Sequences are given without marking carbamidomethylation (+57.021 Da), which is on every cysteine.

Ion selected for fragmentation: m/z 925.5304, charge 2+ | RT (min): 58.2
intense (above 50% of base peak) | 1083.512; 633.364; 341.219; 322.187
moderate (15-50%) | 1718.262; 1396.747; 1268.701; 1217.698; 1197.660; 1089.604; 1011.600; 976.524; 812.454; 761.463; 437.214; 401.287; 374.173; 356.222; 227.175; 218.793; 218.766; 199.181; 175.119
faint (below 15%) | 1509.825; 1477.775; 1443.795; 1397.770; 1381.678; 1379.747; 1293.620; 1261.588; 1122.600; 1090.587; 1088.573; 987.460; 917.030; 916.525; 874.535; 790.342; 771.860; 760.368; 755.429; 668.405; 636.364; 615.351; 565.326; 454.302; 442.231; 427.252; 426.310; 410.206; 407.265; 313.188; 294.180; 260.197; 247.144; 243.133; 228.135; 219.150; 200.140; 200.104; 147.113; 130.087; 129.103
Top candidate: LLNLQAGEHLKPEFLK
Reliability: 0.99
PTMs: none; Molecular formula: C86H140N22O23; Monoisotopic mass: 1849.0462 Da; Precursor mass error: +0.0 ppm; Bond coverage: 12 of 15; Organism: Drosophila melanogaster; Observed mass: 1849.046 Da
Explained peaks: 129.103 (y1-18) | 130.087 (y1-17) | 147.113 (y1) | 199.181 (a2) | 200.104 (internal QA) | 200.140 (internal LN-28) | 227.175 (b2) | 228.135 (internal LN) | 260.197 (y2) | 313.188 (internal LQA) | 341.219 (b3) | 374.173 (internal PEF) | 407.265 (y3) | 426.310 (a4) | 437.214 (internal GEHL) | 454.302 (b4) | 565.326 (b5-17) | 615.351 (y5-18) | 633.364 (y5) | 636.364 (b6-17) | 755.429 (y13(2+)) | 761.463 (y6) | 812.454 (y14(2+)) | 874.535 (y7) | 916.525 (prec-18(2+)) | 917.030 (prec-18(2+) 13C) | 976.524 (b9) | 1011.600 (y8) | 1089.604 (b10) | 1197.660 (y10) | 1217.698 (b11) | 1268.701 (y11) | 1379.747 (y12-17) | 1396.747 (y12) | 1443.795 (b13) | 1509.825 (y13)

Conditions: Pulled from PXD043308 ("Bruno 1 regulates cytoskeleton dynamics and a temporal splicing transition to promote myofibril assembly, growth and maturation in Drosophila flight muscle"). The sample originates from Drosophila melanogaster. The digestion used trypsin. Acquired on Q Exactive HF with HCD.